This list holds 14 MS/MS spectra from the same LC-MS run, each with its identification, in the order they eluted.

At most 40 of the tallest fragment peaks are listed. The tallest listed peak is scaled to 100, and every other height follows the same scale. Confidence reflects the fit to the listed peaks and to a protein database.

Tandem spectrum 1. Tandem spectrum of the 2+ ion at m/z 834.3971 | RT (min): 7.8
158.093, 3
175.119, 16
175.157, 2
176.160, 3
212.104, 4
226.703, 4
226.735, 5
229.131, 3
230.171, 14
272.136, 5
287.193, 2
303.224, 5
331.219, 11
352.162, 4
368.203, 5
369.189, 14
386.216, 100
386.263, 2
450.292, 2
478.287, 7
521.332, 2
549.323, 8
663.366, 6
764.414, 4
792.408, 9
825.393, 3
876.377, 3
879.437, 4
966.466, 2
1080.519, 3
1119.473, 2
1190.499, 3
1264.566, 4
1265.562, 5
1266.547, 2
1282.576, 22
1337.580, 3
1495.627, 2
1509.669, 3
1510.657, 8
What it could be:
1. [TMT6plex]-TFANESSNSDPNR - 0.90
Modifications: a TMT 6/10/11-plex tag on the N-terminus
Matched intensity: 88%
Residues the ladder does not order: S9-D10, P11-N12
Fragment assignments: 158.093 is y1-NH3; 175.119 is y1; 212.104 is internal PN; 230.171 is cleaved tag; 272.136 is y2-NH3; 303.224 is a1; 331.219 is b1; 368.203 is y3-H2O; 369.189 is y3-NH3; 386.216 is y3; 450.292 is a2; 478.287 is b2; 521.332 is a3; 549.323 is b3; 663.366 is b4; 764.414 is a5; 792.408 is b5; 825.393 is precursor-H2O 2+; 876.377 is y8; 879.437 is b6; 966.466 is b7; 1080.519 is b8; 1119.473 is y10; 1190.499 is y11; 1264.566 is b10-H2O; 1265.562 is b10-NH3; 1266.547 is b10-NH3 iso1; 1282.576 is b10; 1337.580 is y12

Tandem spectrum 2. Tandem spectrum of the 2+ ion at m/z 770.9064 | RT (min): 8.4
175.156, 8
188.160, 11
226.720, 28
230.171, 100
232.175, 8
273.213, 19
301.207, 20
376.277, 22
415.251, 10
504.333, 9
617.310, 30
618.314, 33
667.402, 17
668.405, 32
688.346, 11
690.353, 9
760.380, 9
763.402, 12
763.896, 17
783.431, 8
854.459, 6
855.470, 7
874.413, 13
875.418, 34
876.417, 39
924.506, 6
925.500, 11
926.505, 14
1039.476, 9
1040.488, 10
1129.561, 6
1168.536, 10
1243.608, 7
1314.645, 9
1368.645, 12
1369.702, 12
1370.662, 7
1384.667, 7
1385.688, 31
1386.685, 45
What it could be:
1. [TMT6plex]-ANSDAADYQK[TMT6plex] - 0.90
Modifications: a TMT 6/10/11-plex tag on the N-terminus and a TMT 6/10/11-plex tag on K10
Matched intensity: 36%
Residues the ladder does not order: S3-D4, A6-D7
Fragment assignments: 230.171 is cleaved tag; 273.213 is a1; 301.207 is b1; 376.277 is y1; 415.251 is b2; 504.333 is y2; 617.310 is b4; 667.402 is y3; 688.346 is b5; 874.413 is b7; 924.506 is y6

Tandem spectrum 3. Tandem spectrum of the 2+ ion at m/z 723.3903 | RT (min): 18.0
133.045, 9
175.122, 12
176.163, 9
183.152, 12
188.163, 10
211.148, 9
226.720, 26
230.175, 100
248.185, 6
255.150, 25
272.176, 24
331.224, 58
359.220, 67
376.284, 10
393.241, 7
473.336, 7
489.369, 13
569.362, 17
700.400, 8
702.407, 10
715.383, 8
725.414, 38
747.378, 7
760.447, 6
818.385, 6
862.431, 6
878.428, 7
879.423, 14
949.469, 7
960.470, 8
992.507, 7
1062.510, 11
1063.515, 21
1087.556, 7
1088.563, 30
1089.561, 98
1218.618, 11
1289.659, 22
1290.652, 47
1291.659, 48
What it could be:
1. [TMT6plex]-EPIMC[Carbamidomethyl]SNIPR - 0.99
Modifications: a TMT 6/10/11-plex tag on the N-terminus and carbamidomethylation on C5
Matched intensity: 38%
Residues the ladder does not order: P2-I3, C5-I8
Fragment assignments: 133.045 is imm(C(cam)); 175.122 is y1; 230.175 is cleaved tag; 255.150 is y2-NH3; 272.176 is y2; 331.224 is a1; 359.220 is b1; 569.362 is b3; 700.400 is b4; 1087.556 is y9

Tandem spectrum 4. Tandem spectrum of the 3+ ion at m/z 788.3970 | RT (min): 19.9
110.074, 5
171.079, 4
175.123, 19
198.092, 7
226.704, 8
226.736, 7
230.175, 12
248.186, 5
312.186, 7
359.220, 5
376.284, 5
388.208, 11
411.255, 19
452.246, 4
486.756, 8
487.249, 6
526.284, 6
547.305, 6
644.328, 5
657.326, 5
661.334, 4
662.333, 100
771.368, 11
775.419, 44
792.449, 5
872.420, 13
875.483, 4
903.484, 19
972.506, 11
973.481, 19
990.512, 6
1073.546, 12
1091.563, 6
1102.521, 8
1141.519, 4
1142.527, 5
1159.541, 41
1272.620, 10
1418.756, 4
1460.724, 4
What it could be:
1. [TMT6plex]-ETSDLQSTLGETTNMDVHR - 0.99
Modifications: a TMT 6/10/11-plex tag on the N-terminus
Matched intensity: 84%
Residues the ladder does not order: T2-S3
Fragment assignments: 110.074 is imm(H); 175.123 is y1; 230.175 is cleaved tag; 312.186 is y2; 359.220 is b1; 411.255 is y3; 526.284 is y4; 547.305 is b3; 644.328 is b4-H2O; 657.326 is y5; 662.333 is b4; 771.368 is y6; 775.419 is b5; 872.420 is y7; 875.483 is a6; 903.484 is b6; 972.506 is b7-H2O; 973.481 is y8; 990.512 is b7; 1073.546 is b8-H2O; 1091.563 is b8; 1102.521 is y9; 1141.519 is y10-H2O; 1142.527 is y10-NH3; 1159.541 is y10; 1272.620 is y11; 1460.724 is y13

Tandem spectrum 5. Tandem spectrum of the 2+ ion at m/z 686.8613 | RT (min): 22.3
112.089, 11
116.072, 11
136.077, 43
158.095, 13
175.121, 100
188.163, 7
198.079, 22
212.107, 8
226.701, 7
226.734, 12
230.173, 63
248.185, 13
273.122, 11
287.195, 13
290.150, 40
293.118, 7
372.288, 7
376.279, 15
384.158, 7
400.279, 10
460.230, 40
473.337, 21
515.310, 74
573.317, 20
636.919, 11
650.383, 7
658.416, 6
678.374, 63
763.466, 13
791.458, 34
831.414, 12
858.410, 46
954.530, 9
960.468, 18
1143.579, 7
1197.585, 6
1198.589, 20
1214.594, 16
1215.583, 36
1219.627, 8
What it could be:
1. [TMT6plex]-GLDYIYEDR - 0.99
Modifications: a TMT 6/10/11-plex tag on the N-terminus
Matched intensity: 66%
Residues the ladder does not order: none
Fragment assignments: 112.089 is imm(R-NH3); 136.077 is imm(Y); 158.095 is y1-NH3; 175.121 is y1; 230.173 is cleaved tag; 273.122 is y2-NH3; 287.195 is b1; 290.150 is y2; 293.118 is internal YE; 372.288 is a2; 400.279 is b2; 515.310 is b3; 650.383 is a4; 678.374 is b4; 763.466 is a5; 791.458 is b5; 858.410 is y6; 954.530 is b6; 1198.589 is b8

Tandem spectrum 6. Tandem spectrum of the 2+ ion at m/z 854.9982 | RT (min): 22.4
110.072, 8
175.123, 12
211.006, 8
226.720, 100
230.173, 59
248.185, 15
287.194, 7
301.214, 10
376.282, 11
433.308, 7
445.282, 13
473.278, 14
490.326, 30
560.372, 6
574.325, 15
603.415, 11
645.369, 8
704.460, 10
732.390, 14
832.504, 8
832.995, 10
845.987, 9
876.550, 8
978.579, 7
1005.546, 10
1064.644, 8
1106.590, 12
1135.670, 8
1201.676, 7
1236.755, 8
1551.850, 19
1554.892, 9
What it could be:
1. [TMT6plex]-GWTASTTATIGGK[TMT6plex] - 0.99
Modifications: a TMT 6/10/11-plex tag on the N-terminus and a TMT 6/10/11-plex tag on K13
Matched intensity: 54%
Residues the ladder does not order: T7-A8
Fragment assignments: 230.173 is cleaved tag; 287.194 is b1; 376.282 is y1; 433.308 is y2; 445.282 is a2; 473.278 is b2; 490.326 is y3; 574.325 is b3; 603.415 is y4; 645.369 is b4; 704.460 is y5; 732.390 is b5; 845.987 is precursor-H2O 2+; 876.550 is y7; 1005.546 is b8; 1064.644 is y9; 1106.590 is b9; 1135.670 is y10; 1201.676 is b10-H2O

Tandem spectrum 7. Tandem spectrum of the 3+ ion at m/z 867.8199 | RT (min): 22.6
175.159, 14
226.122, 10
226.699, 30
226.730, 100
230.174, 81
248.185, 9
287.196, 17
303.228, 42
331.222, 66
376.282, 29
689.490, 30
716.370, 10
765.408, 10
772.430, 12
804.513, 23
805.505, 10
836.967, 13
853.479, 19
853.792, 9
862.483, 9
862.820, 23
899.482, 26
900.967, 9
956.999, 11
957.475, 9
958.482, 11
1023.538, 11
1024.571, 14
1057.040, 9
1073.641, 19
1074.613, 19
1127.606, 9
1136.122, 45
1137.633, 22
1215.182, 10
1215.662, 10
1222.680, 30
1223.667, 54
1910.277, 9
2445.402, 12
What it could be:
1. [TMT6plex]-TPQC[Carbamidomethyl]TIQGSIGRPGDDTVLK[TMT6plex] - 0.90
Modifications: a TMT 6/10/11-plex tag on the N-terminus, carbamidomethylation on C4 and a TMT 6/10/11-plex tag on K20
Matched intensity: 48%
Residues the ladder does not order: P2-Q3, T5-Q7, G8-R12, P13-D15, T17-V18
Fragment assignments: 230.174 is cleaved tag; 303.228 is a1; 331.222 is b1; 376.282 is y1; 689.490 is y4; 716.370 is b4; 772.430 is y13 2+; 804.513 is y5; 805.505 is y5 iso1; 899.482 is b15 2+; 956.999 is b16 2+; 1023.538 is y17 2+; 1057.040 is b18 2+; 1073.641 is y8; 1127.606 is y19-NH3 2+; 1136.122 is y19 2+

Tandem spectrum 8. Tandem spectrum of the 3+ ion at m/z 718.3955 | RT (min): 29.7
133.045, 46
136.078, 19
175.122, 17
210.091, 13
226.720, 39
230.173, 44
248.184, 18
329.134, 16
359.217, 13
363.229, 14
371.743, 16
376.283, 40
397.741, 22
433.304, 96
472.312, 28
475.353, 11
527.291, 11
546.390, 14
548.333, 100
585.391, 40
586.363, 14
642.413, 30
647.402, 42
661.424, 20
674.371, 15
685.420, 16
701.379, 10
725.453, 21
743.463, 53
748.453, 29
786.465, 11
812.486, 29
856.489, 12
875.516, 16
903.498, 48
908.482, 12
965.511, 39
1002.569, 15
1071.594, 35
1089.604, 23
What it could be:
1. [TMT6plex]-EILGTC[Carbamidomethyl]VSVGC[Carbamidomethyl]TVDGK[TMT6plex] - 0.99
Modifications: a TMT 6/10/11-plex tag on the N-terminus, carbamidomethylation on C6, carbamidomethylation on C11 and a TMT 6/10/11-plex tag on K16
Matched intensity: 68%
Residues the ladder does not order: none
Fragment assignments: 133.045 is imm(C(cam)); 230.173 is cleaved tag; 359.217 is b1; 376.283 is y1; 433.304 is y2; 472.312 is b2; 548.333 is y3; 585.391 is b3; 642.413 is b4; 647.402 is y4; 725.453 is b5-H2O; 743.463 is b5; 748.453 is y5; 903.498 is b6; 908.482 is y6; 965.511 is y7; 1002.569 is b7; 1071.594 is b8-H2O; 1089.604 is b8
Looks chimeric with: [TMT6plex]-LDQVTSNQYTIDAVK[TMT6plex] (3+, m/z 718.41): 475.353 is y2; 546.390 is y3; 661.424 is y4; 685.420 is b4; 786.465 is b5

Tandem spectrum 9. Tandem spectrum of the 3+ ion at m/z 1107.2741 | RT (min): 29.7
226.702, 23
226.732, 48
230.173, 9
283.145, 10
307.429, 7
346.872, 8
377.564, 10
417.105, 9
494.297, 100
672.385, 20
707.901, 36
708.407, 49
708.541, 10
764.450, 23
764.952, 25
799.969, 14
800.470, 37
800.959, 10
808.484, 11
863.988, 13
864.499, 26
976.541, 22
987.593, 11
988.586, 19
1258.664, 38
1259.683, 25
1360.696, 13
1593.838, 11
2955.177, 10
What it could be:
1. [TMT6plex]-MGK[TMT6plex]PDPSTAALAQAYTPGQPIQGYGVSR - 0.90
Modifications: a TMT 6/10/11-plex tag on the N-terminus and a TMT 6/10/11-plex tag on K3
Matched intensity: 67%
Residues the ladder does not order: M1-D5, P6-A9, A14-T16, P17-Q19, P20-R28
Fragment assignments: 230.173 is cleaved tag; 283.145 is internal PGQ; 494.297 is b5 2+; 672.385 is b9 2+; 707.901 is b10 2+; 708.407 is b10 2+ iso1; 764.450 is b11 2+; 764.952 is b11 2+ iso1; 799.969 is b12 2+; 863.988 is b13 2+; 864.499 is b13 2+ iso1; 976.541 is y9; 987.593 is b5; 1258.664 is y12; 1259.683 is y12 iso1; 1593.838 is y15

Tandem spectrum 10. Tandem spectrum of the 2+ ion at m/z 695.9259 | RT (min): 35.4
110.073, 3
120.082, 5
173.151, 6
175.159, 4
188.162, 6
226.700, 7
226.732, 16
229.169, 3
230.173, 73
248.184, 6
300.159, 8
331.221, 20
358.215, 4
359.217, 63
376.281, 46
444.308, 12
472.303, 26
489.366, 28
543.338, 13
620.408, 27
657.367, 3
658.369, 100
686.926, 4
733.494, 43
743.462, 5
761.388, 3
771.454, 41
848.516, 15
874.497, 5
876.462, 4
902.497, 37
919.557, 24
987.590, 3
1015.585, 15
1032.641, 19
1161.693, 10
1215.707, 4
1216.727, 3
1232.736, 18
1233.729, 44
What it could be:
1. [TMT6plex]-EIADIMLK[TMT6plex] - 0.99
Modifications: a TMT 6/10/11-plex tag on the N-terminus and a TMT 6/10/11-plex tag on K8
Matched intensity: 81%
Residues the ladder does not order: none
Fragment assignments: 230.173 is cleaved tag; 300.159 is internal IAD; 331.221 is a1; 358.215 is internal IML; 359.217 is b1; 376.281 is y1; 444.308 is a2; 472.303 is b2; 489.366 is y2; 543.338 is b3; 620.408 is y3; 658.369 is b4; 686.926 is precursor-H2O 2+; 733.494 is y4; 743.462 is a5; 771.454 is b5; 848.516 is y5; 874.497 is a6; 902.497 is b6; 919.557 is y6; 987.590 is a7; 1015.585 is b7; 1032.641 is y7

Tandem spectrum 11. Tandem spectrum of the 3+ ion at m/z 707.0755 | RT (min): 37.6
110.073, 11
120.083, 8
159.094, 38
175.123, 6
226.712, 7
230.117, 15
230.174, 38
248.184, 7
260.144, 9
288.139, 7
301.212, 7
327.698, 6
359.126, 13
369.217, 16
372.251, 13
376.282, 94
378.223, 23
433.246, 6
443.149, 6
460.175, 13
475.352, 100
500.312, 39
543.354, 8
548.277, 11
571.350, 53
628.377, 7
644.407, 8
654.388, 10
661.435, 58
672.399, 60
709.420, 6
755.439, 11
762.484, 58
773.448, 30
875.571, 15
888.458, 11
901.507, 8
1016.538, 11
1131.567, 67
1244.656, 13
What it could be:
1. [TMT6plex]-AAQATTQDDLLTWVK[TMT6plex] - 0.99
Modifications: a TMT 6/10/11-plex tag on the N-terminus and a TMT 6/10/11-plex tag on K15
Matched intensity: 86%
Residues the ladder does not order: none
Fragment assignments: 159.094 is imm(W); 230.117 is internal TQ; 230.174 is cleaved tag; 260.144 is internal TW-CO; 288.139 is internal TW; 301.212 is b1; 359.126 is internal QDD; 372.251 is b2; 376.282 is y1; 460.175 is internal TQDD; 475.352 is y2; 500.312 is b3; 543.354 is a4; 571.350 is b4; 644.407 is y3-NH3; 654.388 is b5-H2O; 661.435 is y3; 672.399 is b5; 755.439 is b6-H2O; 762.484 is y4; 773.448 is b6; 875.571 is y5; 901.507 is b7; 1016.538 is b8; 1131.567 is b9; 1244.656 is b10

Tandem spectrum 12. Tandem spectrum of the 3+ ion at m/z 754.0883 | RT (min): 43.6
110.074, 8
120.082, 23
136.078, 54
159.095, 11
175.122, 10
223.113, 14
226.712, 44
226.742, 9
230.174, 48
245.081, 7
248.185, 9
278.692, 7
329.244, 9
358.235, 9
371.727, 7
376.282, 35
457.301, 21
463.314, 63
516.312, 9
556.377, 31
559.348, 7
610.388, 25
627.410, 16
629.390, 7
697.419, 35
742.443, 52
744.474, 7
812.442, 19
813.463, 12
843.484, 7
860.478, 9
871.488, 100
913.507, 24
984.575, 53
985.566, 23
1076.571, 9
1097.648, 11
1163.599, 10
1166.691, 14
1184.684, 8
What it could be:
1. [TMT6plex]-QVVADELLSYTDSFSK[TMT6plex] - 0.99
Modifications: a TMT 6/10/11-plex tag on the N-terminus and a TMT 6/10/11-plex tag on K16
Matched intensity: 80%
Residues the ladder does not order: none
Fragment assignments: 120.082 is imm(F); 136.078 is imm(Y); 230.174 is cleaved tag; 245.081 is internal DE; 358.235 is b1; 376.282 is y1; 457.301 is b2; 463.314 is y2; 556.377 is b3; 610.388 is y3; 627.410 is b4; 697.419 is y4; 742.443 is b5; 812.442 is y5; 843.484 is a6; 871.488 is b6; 913.507 is y6; 984.575 is b7; 985.566 is b7 iso1; 1076.571 is y7; 1097.648 is b8; 1163.599 is y8; 1166.691 is b9-H2O; 1184.684 is b9

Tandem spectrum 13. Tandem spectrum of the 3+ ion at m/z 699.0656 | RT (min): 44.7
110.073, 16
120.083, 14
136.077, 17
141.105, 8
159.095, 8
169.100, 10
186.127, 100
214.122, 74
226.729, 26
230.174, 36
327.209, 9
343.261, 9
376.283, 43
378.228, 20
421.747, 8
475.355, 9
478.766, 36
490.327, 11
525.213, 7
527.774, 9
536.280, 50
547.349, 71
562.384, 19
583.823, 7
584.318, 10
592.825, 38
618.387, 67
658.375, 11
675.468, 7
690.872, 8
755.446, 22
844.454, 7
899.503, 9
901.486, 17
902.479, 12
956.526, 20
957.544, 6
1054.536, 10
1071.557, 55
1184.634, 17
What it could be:
1. [TMT6plex]-ELGEWGLENYLSVK[TMT6plex] - 0.90
Modifications: a TMT 6/10/11-plex tag on the N-terminus and a TMT 6/10/11-plex tag on K14
Matched intensity: 20%
Organism: Arabidopsis thaliana
Residues the ladder does not order: E1-E4, L7-Y10
Fragment assignments: 136.077 is imm(Y); 159.095 is imm(W); 230.174 is cleaved tag; 376.283 is y1; 475.355 is y2; 562.384 is y3; 658.375 is b4; 675.468 is y4; 844.454 is b5; 901.486 is b6; 902.479 is b6 iso1

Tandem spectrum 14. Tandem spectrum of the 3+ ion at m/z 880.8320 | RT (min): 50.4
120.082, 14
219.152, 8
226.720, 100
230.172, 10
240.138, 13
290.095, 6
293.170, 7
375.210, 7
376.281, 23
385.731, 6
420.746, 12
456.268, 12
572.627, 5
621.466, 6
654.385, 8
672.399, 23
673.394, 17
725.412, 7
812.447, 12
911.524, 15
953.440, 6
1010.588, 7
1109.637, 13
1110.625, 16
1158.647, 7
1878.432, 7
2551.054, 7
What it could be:
1. [TMT6plex]-GGNLTPAAVFVQFPSLSAYDK[TMT6plex] - 0.90
Modifications: a TMT 6/10/11-plex tag on the N-terminus and a TMT 6/10/11-plex tag on K21
Matched intensity: 49%
Residues the ladder does not order: G1-T5, P6-A8, F10-F13, P14-L16, Y19-D20
Fragment assignments: 120.082 is imm(F); 230.172 is cleaved tag; 240.138 is internal PAA; 375.210 is internal FVQ; 376.281 is y1; 654.385 is y3; 672.399 is b5; 673.394 is b5 iso1; 725.412 is y4; 812.447 is y5; 911.524 is b8; 1010.588 is b9; 1109.637 is y8; 1110.625 is y8 iso1

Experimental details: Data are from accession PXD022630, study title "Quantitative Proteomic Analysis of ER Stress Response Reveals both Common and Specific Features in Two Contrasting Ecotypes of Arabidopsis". Species: Arabidopsis thaliana. Sample conditions: material: whole seedlings. The enzyme used for digestion was trypsin. Note that the data were acquired on Q Exactive with HCD fragmentation.